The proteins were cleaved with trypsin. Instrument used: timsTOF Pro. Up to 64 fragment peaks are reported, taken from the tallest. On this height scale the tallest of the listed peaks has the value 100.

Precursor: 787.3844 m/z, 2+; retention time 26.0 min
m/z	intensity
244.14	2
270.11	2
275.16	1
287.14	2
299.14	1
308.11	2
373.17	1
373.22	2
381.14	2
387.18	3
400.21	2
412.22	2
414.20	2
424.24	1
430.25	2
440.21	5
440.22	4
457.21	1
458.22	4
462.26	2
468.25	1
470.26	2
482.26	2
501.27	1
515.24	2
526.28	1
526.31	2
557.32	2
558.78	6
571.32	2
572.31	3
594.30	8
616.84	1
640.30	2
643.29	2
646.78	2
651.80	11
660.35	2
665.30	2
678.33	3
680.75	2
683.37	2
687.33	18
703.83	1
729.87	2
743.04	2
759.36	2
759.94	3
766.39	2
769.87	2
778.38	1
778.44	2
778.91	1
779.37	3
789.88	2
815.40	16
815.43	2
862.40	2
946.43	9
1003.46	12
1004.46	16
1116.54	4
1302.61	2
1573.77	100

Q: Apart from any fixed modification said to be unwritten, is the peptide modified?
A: None to report.

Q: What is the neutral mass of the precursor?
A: Evaluating 2 × (m/z − 1.00728) gives 1572.754 Da.

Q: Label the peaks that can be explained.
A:
* 462.26 = y4
* 678.33 = y6
* 815.40 = y7
* 946.43 = y8
* 1003.46 = y9
* 1116.54 = y10
* 558.78 = y10^2
* 594.30 = y11^2
* 1302.61 = y12
* 651.80 = y12^2
* 687.33 = y13^2
* 387.18 = b4
* 458.22 = b5
* 759.36 = b8
* 244.14 = y2-18
* 643.29 = y12-17^2
* 440.21 = b5-18
* 778.38 = p-18^2

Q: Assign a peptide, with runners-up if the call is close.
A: {"TVADAIGMHESTVSR": "very high"}